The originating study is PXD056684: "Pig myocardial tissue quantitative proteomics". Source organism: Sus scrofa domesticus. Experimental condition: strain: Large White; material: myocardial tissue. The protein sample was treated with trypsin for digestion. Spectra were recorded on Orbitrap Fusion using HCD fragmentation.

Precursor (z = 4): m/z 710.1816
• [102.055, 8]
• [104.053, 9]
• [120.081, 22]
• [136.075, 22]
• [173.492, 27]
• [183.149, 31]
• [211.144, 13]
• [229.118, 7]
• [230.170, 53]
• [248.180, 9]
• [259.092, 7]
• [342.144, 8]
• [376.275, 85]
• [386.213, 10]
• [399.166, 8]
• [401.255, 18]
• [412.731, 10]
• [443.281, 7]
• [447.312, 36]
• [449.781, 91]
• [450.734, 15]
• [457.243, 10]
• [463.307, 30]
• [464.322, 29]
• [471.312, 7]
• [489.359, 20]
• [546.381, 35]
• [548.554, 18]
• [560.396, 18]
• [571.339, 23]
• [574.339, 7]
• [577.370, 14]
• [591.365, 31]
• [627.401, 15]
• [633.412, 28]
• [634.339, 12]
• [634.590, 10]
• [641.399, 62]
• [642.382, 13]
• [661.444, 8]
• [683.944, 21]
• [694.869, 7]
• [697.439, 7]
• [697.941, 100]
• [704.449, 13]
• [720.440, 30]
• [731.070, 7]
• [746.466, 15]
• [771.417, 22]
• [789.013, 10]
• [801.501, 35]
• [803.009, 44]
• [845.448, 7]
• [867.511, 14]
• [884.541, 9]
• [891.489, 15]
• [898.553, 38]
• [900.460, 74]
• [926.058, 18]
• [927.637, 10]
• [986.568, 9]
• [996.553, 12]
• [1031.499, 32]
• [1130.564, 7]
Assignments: 376.275 (y1+ +K(tmt)), 463.307 (y2+ +S), 591.365 (y3+ +Q), 704.449 (y4+ +L), 801.501 (y5+ +P), 401.255 (y5++), 898.553 (y6+ +P), 449.781 (y6++), 471.312 (b2+ +(tmt)-QL), 927.637 (b4+ +VK(tmt)), 464.322 (b4++), 577.370 (b6++ +PE), 641.399 (b7++ +Q), 697.941 (b8++ +L), 746.466 (b9++ +P), 803.009 (b10++ +I), 884.541 (b11++ +Y), 574.339 (y3-NH3+), 926.058 (b12-H2O++), 183.149 (int. LP-CO), 211.144 (int. LP), 102.055 (imm E), 136.075 (imm Y), 230.170 (intact tag)
Best candidate: (tmt)-QLVK(tmt)PEQLPIYTAPPLQSK(tmt)
Chance of being right: 0.99
PTMs: a TMT 6/10/11-plex tag on the N-terminus, a TMT 6/10/11-plex tag on K4 and a TMT 6/10/11-plex tag on K19 | Elemental formula: C124[13C]12H224N27[15N]3O34 | Matched intensity: 54% | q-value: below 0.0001 | Precursor neutral mass: 2836.697 Da | Order taken from the database: Q1-L2, V3-K4, P5-E6, T12-A13
Probable co-eluting peptide: (tmt)-NVQAEEMVEFSSGLK(tmt), charge 3, m/z 709.38; its peaks: 443.281 (b2+), 489.359 (y2+), 546.381 (y3+), 571.339 (b3+), 633.412 (y4+), 720.440 (y5+), 771.417 (b5+), 867.511 (y6+), 900.460 (b6+), 996.553 (y7+), 1031.499 (b7+), 1130.564 (b8+)